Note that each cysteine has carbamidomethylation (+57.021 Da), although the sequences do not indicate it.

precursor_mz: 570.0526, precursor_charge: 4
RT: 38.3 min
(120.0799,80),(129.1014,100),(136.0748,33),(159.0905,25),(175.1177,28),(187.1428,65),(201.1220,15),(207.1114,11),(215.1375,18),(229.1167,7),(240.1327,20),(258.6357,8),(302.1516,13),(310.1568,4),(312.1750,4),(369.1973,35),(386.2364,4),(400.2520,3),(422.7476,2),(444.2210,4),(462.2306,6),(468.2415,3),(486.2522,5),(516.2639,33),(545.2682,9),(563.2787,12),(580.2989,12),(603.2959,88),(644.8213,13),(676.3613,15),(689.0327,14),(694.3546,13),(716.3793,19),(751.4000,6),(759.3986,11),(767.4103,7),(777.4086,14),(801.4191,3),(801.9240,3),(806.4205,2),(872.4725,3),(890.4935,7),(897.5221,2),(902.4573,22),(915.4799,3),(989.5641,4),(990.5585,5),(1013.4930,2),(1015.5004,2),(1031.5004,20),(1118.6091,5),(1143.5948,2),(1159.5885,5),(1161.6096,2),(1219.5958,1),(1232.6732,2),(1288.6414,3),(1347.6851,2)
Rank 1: TIKGFETLVEKEWISFGHR [0.99]
Chemical formula: C106H161N27O29; Precursor mass error: -6.2 ppm; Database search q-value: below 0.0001; Source protein: Phosphatidylinositol-3-phosphate phosphatase MTMR1 (MTMR1, Q13613); Position in protein: 462-480; Order taken from the database: T1-I2, K3-G4, F5-E6
Marked peaks: immonium F at 120.0799 | immonium W at 159.0905 | y1 at 175.1177 | a2 at 187.1428 | int IS at 201.1220 | b2 at 215.1375 | int VE at 229.1167 | y4^2+ at 258.6357 | y5^2+ at 302.1516 | y2 at 312.1750 | y3 at 369.1973 | b4 at 400.2520 | int KEW at 444.2210 | int KGFE at 462.2306 | int VEKE at 486.2522 | y4 at 516.2639 | y9^2+ at 580.2989 | y5 at 603.2959 | y10^2+ at 644.8213 | b6 at 676.3613 | y11^2+ at 694.3546 | y6 at 716.3793 | b7-H2O at 759.3986 | b7 at 777.4086 | y13^2+ at 801.4191 | y13^2+ M+1 at 801.9240 | b8 at 890.4935 | y7 at 902.4573 | b9 at 989.5641 | y8-H2O at 1013.4930 | y8 at 1031.5004 | b10 at 1118.6091 | y9 at 1159.5885 | y10 at 1288.6414

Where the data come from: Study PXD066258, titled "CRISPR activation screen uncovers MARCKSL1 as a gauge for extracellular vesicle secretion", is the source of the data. Sample organism: Homo sapiens. Protein digestion was performed with trypsin. The method of fragmentation was HCD.